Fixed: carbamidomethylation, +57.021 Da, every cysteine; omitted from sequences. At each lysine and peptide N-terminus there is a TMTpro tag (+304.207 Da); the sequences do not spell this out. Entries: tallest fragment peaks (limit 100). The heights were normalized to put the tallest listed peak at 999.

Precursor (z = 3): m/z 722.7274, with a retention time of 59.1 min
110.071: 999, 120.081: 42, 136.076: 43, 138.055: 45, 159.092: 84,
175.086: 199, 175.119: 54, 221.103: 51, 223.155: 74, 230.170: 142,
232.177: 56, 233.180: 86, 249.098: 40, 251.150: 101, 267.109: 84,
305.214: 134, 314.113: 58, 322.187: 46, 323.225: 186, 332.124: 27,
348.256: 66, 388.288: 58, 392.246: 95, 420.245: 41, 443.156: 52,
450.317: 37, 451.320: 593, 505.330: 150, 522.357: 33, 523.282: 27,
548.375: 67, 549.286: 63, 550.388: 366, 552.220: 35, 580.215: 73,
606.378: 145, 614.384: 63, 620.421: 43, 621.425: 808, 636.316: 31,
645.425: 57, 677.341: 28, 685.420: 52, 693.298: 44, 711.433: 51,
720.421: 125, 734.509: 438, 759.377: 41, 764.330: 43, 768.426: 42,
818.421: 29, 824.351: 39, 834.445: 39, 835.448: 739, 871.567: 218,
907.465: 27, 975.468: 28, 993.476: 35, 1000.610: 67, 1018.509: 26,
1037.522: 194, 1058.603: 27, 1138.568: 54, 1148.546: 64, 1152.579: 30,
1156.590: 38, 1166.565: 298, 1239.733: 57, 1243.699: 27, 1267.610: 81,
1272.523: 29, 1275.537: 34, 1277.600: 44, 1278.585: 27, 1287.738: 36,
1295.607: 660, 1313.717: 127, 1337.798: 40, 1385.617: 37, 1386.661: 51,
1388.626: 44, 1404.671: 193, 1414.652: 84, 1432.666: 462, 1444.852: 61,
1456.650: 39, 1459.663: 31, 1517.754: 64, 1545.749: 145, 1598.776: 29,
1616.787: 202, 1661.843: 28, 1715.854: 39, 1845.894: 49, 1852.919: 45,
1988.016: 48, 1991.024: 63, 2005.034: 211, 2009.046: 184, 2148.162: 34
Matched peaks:
| m/z | ion |
|---|---|
| 451.320 | y1 +K |
| 550.388 | y2 +V |
| 621.425 | y3 +A |
| 734.509 | y4 +L |
| 871.567 | y5 +H |
| 1000.610 | y6 +E |
| 1661.843 | y11 |
| 392.246 | b1 +S |
| 505.330 | b2 +L |
| 606.378 | b3 +T |
| 720.421 | b4 +N |
| 835.448 | b5 +D |
| 1037.522 | b6 +W[+15.9949] |
| 1166.565 | b7 +E |
| 1295.607 | b8 +E |
| 1432.666 | b9 +H |
| 1545.749 | b10 +L |
| 1616.787 | b11 +A |
| 1715.854 | b12 +V |
| 1313.717 | y8-H2O |
| 818.421 | b5-NH3 |
| 1148.546 | b7-H2O |
| 1277.600 | b8-H2O |
| 1278.585 | b8-NH3 |
| 1414.652 | b9-H2O |
| 1598.776 | b11-H2O |
| 1138.568 | a7 |
| 1267.610 | a8 |
| 1404.671 | a9 |
| 1517.754 | a10 |
| 223.155 | int(HL-CO) |
| 249.098 | int(EH-H2O) |
| 251.150 | int(HL) |
| 267.109 | int(EH) |
| 314.113 | int(W[+15.9949]E-H2O) |
| 322.187 | int(HLA) |
| 332.124 | int(W[+15.9949]E) |
| 110.071 | imm H |
| 159.092 | imm W |
| 305.214 | cleaved tag |
First choice: SLTNDW[+15.9949]EEHLAVK
Est. probability: 90%
Intensity explained: 71%
Cleavages seen: 12 of 12
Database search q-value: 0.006
Order not shown by the fragments: none

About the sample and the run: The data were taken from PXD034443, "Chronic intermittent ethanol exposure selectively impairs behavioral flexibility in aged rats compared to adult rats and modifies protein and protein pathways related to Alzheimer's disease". Origin (species): Rattus norvegicus. Digestion protease: trypsin. The mass spectrometer was Q Exactive HF.